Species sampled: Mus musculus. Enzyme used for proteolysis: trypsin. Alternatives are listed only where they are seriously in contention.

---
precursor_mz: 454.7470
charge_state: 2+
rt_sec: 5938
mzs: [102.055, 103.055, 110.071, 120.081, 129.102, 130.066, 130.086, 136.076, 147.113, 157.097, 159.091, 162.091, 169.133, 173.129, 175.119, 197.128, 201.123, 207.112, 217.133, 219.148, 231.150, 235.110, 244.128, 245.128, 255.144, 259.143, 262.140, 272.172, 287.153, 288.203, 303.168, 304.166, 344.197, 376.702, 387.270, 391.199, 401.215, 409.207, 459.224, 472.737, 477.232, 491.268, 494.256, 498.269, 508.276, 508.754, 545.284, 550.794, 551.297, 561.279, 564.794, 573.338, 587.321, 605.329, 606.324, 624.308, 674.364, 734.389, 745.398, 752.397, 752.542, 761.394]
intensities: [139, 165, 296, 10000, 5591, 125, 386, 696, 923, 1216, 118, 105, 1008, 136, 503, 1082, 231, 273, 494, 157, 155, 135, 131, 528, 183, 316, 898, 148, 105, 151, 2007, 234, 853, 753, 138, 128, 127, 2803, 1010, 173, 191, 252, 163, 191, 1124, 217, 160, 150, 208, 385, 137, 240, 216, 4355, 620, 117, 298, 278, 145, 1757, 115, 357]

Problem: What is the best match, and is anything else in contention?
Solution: GVFPVFDK
Conf.: near certain

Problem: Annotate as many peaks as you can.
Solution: {"120.081": "F immonium", "129.102": "a2", "130.086": "y1-NH3", "147.113": "y1", "157.097": "b2", "169.133": "internal-PV-CO", "197.128": "internal-PV", "217.133": "internal-FP-CO", "244.128": "y2-H2O", "245.128": "internal-FP", "262.140": "y2", "303.168": "y5^2", "304.166": "b3", "344.197": "internal-VFP", "376.702": "y6^2", "391.199": "y3-H2O", "401.215": "b4", "409.207": "y3", "459.224": "internal-PVFD", "491.268": "internal-FPVF", "508.276": "y4", "587.321": "y5-H2O", "605.329": "y5", "734.389": "y6-H2O", "752.397": "y6"}

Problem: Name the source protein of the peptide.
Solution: unspecific monooxygenase (Cyp2c65, Q148B1), residues 98 to 105.

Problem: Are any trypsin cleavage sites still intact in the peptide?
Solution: No.

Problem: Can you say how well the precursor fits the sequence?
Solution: Referenced to the computed m/z of 454.7475, the error is -1.0 ppm.